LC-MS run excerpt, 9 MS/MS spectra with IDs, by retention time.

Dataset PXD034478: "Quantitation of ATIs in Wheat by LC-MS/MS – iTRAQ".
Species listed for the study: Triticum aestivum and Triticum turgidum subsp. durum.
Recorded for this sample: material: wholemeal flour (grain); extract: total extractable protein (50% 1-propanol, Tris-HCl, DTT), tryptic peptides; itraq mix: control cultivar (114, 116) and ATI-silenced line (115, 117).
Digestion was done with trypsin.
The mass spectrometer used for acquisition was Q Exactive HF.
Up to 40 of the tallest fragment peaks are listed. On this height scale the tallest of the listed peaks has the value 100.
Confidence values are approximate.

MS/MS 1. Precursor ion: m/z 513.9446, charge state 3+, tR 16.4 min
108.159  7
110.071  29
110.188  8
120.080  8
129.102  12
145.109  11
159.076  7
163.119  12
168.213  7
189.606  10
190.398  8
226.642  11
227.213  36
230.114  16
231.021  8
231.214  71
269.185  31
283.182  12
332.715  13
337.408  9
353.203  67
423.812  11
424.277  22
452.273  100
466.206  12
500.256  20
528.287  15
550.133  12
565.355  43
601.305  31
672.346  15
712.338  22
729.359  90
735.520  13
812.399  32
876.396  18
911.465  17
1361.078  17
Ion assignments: 230.11 is y2 +PN; 500.26 is y4 +NR; 601.31 is y5 +T; 672.35 is y6 +A; 729.36 is y7 +G; 876.40 is y8 +M[Oxidation]; 353.20 is b2 +[iTRAQ4plex]-AH; 452.27 is b3 +V; 226.64 is b3++; 565.36 is b4 +I; 283.18 is b4++; 332.72 is b5++ +V; 712.34 is y7-NH3; 812.40 is y8-CH4SO; 911.47 is y9-CH4SO; 424.28 is a3; 110.07 is Imm-H; 145.11 is intact tag
Peptide matches: {"[iTRAQ4plex]-AHVIVM[Oxidation]GATNRPN": "secure"}
Molecular formula: C62[13C]3H110N21[15N]O19S
Precursor neutral mass: 1538.812 Da
Order not fixed by the main ion series: A1-H2, N10-R11, P12-N13

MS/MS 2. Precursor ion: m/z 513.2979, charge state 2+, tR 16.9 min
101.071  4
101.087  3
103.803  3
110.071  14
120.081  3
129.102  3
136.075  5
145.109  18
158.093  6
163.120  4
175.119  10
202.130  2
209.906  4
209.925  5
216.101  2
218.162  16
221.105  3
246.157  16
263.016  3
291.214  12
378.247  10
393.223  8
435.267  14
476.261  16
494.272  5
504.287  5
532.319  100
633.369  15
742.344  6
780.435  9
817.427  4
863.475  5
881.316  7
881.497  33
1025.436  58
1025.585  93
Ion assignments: 291.21 is y1 +K[iTRAQ4plex]; 378.25 is y2 +S; 435.27 is y3 +G; 532.32 is y4 +P; 633.37 is y5 +T; 780.44 is y6 +F; 246.16 is b1 +[iTRAQ4plex]-T; 393.22 is b2 +F; 494.27 is b3 +T; 476.26 is b3-H2O; 218.16 is a1; 504.29 is precursor-H2O++; 1025.59 is precursor; 120.08 is Imm-F; 145.11 is intact tag
Peptide matches: {"[iTRAQ4plex]-TFTPGSK[iTRAQ4plex]": "secure"}
Molecular formula: C41[13C]6H76N10[15N]2O13
Precursor neutral mass: 1024.581 Da
Order not fixed by the main ion series: none

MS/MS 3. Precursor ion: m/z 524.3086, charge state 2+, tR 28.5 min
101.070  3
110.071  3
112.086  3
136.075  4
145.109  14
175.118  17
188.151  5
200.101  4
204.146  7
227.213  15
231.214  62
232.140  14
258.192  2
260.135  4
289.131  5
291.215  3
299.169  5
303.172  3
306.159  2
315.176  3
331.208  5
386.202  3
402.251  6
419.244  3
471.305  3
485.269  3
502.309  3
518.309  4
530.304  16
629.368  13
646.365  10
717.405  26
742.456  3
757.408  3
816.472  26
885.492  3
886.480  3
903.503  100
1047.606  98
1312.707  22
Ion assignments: 175.12 is y1 +R; 306.16 is y2 +M; 419.24 is y3 +I; 518.31 is y4 +V; 646.37 is y5 +Q; 717.41 is y6 +A; 816.47 is y7 +V; 232.14 is b1 +[iTRAQ4plex]-S; 331.21 is b2 +V; 530.30 is b4 +AQ; 629.37 is b5 +V; 742.46 is b6 +I; 289.13 is y2-NH3; 315.18 is y5-NH3++; 204.15 is a1; 502.31 is a4; 1047.61 is precursor; 299.17 is int VAQ; 101.07 is Imm-Q; 112.09 is Imm-R-NH3; 145.11 is intact tag
Peptide matches: {"[iTRAQ4plex]-SVAQVIMR": "secure"}
Molecular formula: C42[13C]3H82N13[15N]O12S
Precursor neutral mass: 1046.603 Da
Order not fixed by the main ion series: none

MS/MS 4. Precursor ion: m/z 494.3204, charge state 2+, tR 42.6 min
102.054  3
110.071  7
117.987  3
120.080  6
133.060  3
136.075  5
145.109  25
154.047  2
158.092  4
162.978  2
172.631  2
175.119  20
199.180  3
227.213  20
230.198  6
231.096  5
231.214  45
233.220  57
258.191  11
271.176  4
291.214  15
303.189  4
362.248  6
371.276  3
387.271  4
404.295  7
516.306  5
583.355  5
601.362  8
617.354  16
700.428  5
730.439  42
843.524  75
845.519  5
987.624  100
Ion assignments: 175.12 is y1 +R; 387.27 is y3 +VL; 516.31 is y4 +E; 617.35 is y5 +T; 730.44 is y6 +I; 258.19 is b1 +[iTRAQ4plex]-L; 371.28 is b2 +I; 601.36 is b4 +TE; 700.43 is b5 +V; 158.09 is y1-NH3; 271.18 is y2-NH3; 583.36 is b4-H2O; 230.20 is a1; 987.62 is precursor; 102.05 is Imm-E; 145.11 is intact tag
Peptide matches: {"[iTRAQ4plex]-LITEVLR": "secure"}
Molecular formula: C42[13C]3H82N11[15N]O12
Precursor neutral mass: 986.626 Da
Order not fixed by the main ion series: none

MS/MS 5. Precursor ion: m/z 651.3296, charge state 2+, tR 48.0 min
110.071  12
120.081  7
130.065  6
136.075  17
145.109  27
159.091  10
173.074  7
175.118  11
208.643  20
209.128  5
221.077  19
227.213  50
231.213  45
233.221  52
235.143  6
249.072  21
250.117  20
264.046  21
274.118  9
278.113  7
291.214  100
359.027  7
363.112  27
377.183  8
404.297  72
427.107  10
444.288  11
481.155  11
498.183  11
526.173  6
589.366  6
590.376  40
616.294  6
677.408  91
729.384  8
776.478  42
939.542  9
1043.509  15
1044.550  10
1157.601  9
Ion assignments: 291.21 is y1 +K[iTRAQ4plex]; 404.30 is y2 +I; 590.38 is y3 +W; 677.41 is y4 +S; 776.48 is y5 +V; 939.54 is y6 +Y; 249.07 is b2 +VC[Methylthio]; 363.11 is b3 +N; 526.17 is b4 +Y; 221.08 is a2; 498.18 is a4; 250.12 is int NY-CO; 264.05 is int C[Methylthio]N; 274.12 is int SW; 278.11 is int NY; 377.18 is int NYV; 427.11 is int C[Methylthio]NY; 136.08 is Imm-Y; 159.09 is Imm-W; 145.11 is intact tag
Peptide matches: {"VC[Methylthio]NYVSWIK[iTRAQ4plex]": "secure"}
Molecular formula: C57[13C]3H92N13[15N]O14S2
Precursor neutral mass: 1300.645 Da
Order not fixed by the main ion series: V1-C2

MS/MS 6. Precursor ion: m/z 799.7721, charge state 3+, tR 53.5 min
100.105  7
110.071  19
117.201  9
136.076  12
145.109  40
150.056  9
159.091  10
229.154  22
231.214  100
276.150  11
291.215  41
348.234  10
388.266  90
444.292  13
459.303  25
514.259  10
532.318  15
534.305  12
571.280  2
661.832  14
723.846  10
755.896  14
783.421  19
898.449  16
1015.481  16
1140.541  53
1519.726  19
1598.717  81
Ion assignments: 291.22 is y1 +K[iTRAQ4plex]; 388.27 is y2 +P; 459.30 is y3 +A; 783.42 is b6; 898.45 is b7 +N[Deamidated]; 1140.54 is b10 +GAN; 755.90 is b14++; 661.83 is b12-H2O++; 110.07 is Imm-H; 136.08 is Imm-Y; 145.11 is intact tag
Peptide matches: {"[iTRAQ4plex]-AHGPYIN[Deamidated]GANISAVDLSLAPK[iTRAQ4plex]": "probable"}
Molecular formula: C102[13C]6H173N27[15N]2O32
Precursor neutral mass: 2396.294 Da
Order not fixed by the main ion series: A1-I6, G8-N10, I11-V14, D15-L18

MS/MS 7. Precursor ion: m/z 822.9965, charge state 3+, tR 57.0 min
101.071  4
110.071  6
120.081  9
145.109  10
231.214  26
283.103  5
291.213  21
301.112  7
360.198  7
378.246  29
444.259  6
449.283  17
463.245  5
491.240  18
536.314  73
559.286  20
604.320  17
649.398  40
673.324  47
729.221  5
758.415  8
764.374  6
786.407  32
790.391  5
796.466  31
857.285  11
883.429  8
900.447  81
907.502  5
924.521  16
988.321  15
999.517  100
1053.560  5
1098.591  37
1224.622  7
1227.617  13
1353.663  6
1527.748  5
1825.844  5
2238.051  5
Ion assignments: 729.22 is y5; 857.29 is y6 +Q; 988.32 is y7 +M; 360.20 is b2 +[iTRAQ4plex]-SQ; 491.24 is b3 +M; 604.32 is b4 +L; 790.39 is b5 +W; 900.45 is b6-H2O; 463.25 is a3; 101.07 is Imm-Q; 110.07 is Imm-H; 145.11 is intact tag
Peptide matches: {"[iTRAQ4plex]-SQMLWQSSC[Methylthio]HVMQQQC[Methylthio]C[Methylthio]R via the M+2 peak": "probable"}
Molecular formula: C94[13C]3H157N30[15N]O28S8
Precursor neutral mass: 2465.968 Da (M+2 peak)
Order not fixed by the main ion series: S1-Q2, Q6-V11, Q14-R18

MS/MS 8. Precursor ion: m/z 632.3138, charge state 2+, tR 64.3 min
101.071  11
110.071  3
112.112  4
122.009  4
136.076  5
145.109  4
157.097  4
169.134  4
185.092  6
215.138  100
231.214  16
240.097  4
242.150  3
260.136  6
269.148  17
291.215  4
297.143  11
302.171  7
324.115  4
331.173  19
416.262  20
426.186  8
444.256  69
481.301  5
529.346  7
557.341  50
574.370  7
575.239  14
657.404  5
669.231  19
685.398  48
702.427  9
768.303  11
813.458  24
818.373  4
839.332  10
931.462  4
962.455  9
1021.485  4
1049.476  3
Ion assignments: 215.14 is y2 +PV; 302.17 is y3 +S; 260.14 is b1 +[iTRAQ4plex]-D; 331.17 is b2 +A; 444.26 is b3 +L; 557.34 is b4 +L; 685.40 is b5 +Q; 813.46 is b6 +Q; 962.46 is b7 +C[Methylthio]; 1049.48 is b8 +S; 416.26 is a3; 529.35 is a4; 657.40 is a5; 1021.49 is a8; 157.10 is int SP-CO; 185.09 is int SP; 242.15 is int LQ; 101.07 is Imm-Q; 145.11 is intact tag
Peptide matches: {"[iTRAQ4plex]-DALLQQC[Methylthio]SPV": "secure"}
Molecular formula: C50[13C]3H90N13[15N]O17S2
Precursor neutral mass: 1262.613 Da
Order not fixed by the main ion series: P9-V10

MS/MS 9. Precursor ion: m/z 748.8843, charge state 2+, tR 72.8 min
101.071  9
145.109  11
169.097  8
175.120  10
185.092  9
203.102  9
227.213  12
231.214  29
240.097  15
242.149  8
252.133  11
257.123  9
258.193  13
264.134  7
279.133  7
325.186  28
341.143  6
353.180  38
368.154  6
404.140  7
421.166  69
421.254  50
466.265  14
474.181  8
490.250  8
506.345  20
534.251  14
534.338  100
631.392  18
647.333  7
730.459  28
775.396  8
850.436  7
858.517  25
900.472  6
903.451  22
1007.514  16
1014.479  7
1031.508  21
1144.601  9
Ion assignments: 490.25 is y5; 258.19 is b1 +[iTRAQ4plex]-I; 421.25 is b2 +Y; 534.34 is b3 +I; 631.39 is b4 +P; 730.46 is b5 +V; 858.52 is b6 +Q; 1007.51 is b7 +C[Methylthio]; 506.35 is a3; 325.19 is int PVQ; 474.18 is int PVQC[Methylthio]; 101.07 is Imm-Q; 145.11 is intact tag
Peptide matches: {"[iTRAQ4plex]-IYIPVQC[Methylthio]PTTAT": "secure"}
Molecular formula: C64[13C]3H109N14[15N]O19S2
Precursor neutral mass: 1495.754 Da
Order not fixed by the main ion series: P8-T12